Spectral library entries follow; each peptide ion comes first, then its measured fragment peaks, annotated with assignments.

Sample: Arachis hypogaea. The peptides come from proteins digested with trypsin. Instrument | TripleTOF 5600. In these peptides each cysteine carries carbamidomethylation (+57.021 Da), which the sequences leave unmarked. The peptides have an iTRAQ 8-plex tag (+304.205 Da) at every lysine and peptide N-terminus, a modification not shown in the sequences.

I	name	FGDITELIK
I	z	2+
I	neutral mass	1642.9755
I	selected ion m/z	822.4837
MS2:
136.076[0.192]
138.038[0.241]
143.101[0.258]
175.117[0.176]
201.183[0.659]
219.194[0.548]
248.089[0.187]
259.093[0.242]
289.161[0.445]
420.246[0.214]
424.284[0.181] a1
451.314[0.728] y1
452.276[0.358] b1
619.290[0.237]
624.322[0.574] b3
631.349[0.182]
681.304[0.225]
699.242[0.192]
732.350[0.258]
732.372[0.351]
737.396[0.214]
780.389[0.297]
781.380[0.181]
827.441[0.245]
827.471[1.000]
827.507[0.206]
828.487[0.313]
845.430[0.228]
967.493[0.303] b6
1059.518[0.176]
1059.558[0.176]
1080.580[0.275] b7
1193.657[0.258] b8
1223.721[0.375]
1224.654[0.187]
1224.700[0.334]
1237.635[0.222]
1238.608[0.275]
1339.769[0.465]
1643.714[0.186]
Certainty: near certain, 99%

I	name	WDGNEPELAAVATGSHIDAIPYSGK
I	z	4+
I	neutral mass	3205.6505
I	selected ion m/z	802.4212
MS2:
110.072[0.251] Imm-H
136.076[0.185] Imm-Y
143.100[0.146]
145.107[0.141]
175.120[0.163]
201.183[0.366]
219.194[0.255]
227.104[0.313]
233.129[0.637] PY-CO internal
261.124[0.205] PY internal
288.204[0.697]
305.210[0.192] intact tag
340.185[0.140] PEL internal
451.309[0.158] y1
451.325[0.122]
454.204[0.117]
491.290[0.329] b1
508.337[0.401] y2
595.368[0.880] y3
606.314[0.447] b2
611.272[0.131]
682.323[0.186]
753.339[0.118]
758.425[0.337] y4
758.462[0.121]
777.383[0.314] b4
855.483[1.000] y5
856.500[0.130]
906.397[0.388]
906.423[0.774] b5
906.448[0.161]
1084.517[0.171] b18^2+
1120.035[0.213] b19^2+
1132.516[0.877] b7
1245.593[0.143] b8
1316.615[0.126] b9
1317.657[0.248]
1317.698[0.125]
1604.855[0.994]
2169.054[0.204]
Certainty: near certain, 99%

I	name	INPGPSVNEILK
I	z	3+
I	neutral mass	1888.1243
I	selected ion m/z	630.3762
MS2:
110.072[0.176]
136.076[0.165]
141.098[0.146]
143.103[0.142]
145.103[0.223]
147.110[0.110]
159.102[0.117]
161.109[0.091]
163.110[0.087]
167.083[0.130]
175.121[0.078]
201.182[0.502]
203.182[0.191]
219.193[0.380]
221.192[0.139]
223.201[0.091]
226.082[0.094] NE-H2O internal
244.092[0.116] NE internal
255.086[0.084]
305.210[0.266] intact tag
323.217[0.175]
411.219[0.087]
418.293[0.404] b1
451.313[1.000] y1
451.344[0.096]
452.304[0.104]
477.257[0.099]
504.346[0.100] a2
532.316[0.155]
532.337[0.673] b2
532.358[0.189]
564.396[0.636] y2
677.492[0.100] y3
681.318[0.094]
686.390[0.201]
686.403[0.077]
686.422[0.185] b4
754.371[0.091]
852.482[0.087] b6-H2O
1212.647[0.155] b9
Certainty: near certain, 99%